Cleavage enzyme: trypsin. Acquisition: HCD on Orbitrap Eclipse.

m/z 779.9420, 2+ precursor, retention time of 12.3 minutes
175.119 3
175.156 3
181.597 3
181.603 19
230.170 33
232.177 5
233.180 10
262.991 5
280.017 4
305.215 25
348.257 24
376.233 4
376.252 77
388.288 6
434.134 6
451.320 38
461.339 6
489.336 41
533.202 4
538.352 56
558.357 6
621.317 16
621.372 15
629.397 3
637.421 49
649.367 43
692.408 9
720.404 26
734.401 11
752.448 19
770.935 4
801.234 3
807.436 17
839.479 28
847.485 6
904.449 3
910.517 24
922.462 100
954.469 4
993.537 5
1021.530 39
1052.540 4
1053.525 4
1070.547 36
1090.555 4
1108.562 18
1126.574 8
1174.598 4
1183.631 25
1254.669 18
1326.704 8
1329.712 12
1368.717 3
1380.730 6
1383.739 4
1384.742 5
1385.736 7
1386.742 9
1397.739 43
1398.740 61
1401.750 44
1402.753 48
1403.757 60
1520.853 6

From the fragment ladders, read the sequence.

The precursor ion (m/z 779.9420, charge 2+) has a neutral mass of 1557.869 Da.

Beginning at water plus a proton (19.018), read the y ions from the C-terminus:
y1 451.320: +432.302 = K(+304.21)
y2 538.352: +87.032 = S
y3 637.421: +99.069 = V
y4 752.448: +115.027 = D
y5 839.479: +87.031 = S
y6 910.517: +71.038 = A
y7 1070.547: +160.030 = C(+57.02)
y8 1183.631: +113.084 = L/I
From the final y ion to the whole peptide (MH+): 375.25 = A with the terminal +304.21

b ladder, starting at 1.007 for a proton, read from the N-terminus:
b1 376.252: +375.245 = A with the terminal +304.21
b2 489.336: +113.084 = L/I
b3 649.367: +160.031 = C(+57.02)
b4 720.404: +71.037 = A
b5 807.436: +87.032 = S
b6 922.462: +115.026 = D
b7 1021.530: +99.068 = V
b8 1108.562: +87.032 = S
Going from the last b ion to the whole peptide (MH+ minus water): 432.30 = K(+304.21)

We match the spectrum to (+304.21)-ALC(+57.02)ASDVSK(+304.21), calculated mass 1557.868 Da. The ladders do not distinguish L from I.

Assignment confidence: firm, 99%
Peak labels:
intact tag	305.215
a1	348.257
b1	376.252
int C(+57.02)ASD	434.134
y1	451.320
a2	461.339
b2	489.336
y2	538.352
a3	621.372
y3	637.421
b3	649.367
a4	692.408
b4	720.404
y4	752.448
precursor-H2O++	770.935
b5	807.436
y5	839.479
b6-H2O	904.449
y6	910.517
b6	922.462
a7	993.537
b7	1021.530
y7-H2O	1052.540
y7-NH3	1053.525
y7	1070.547
b8-H2O	1090.555
b8	1108.562
y8	1183.631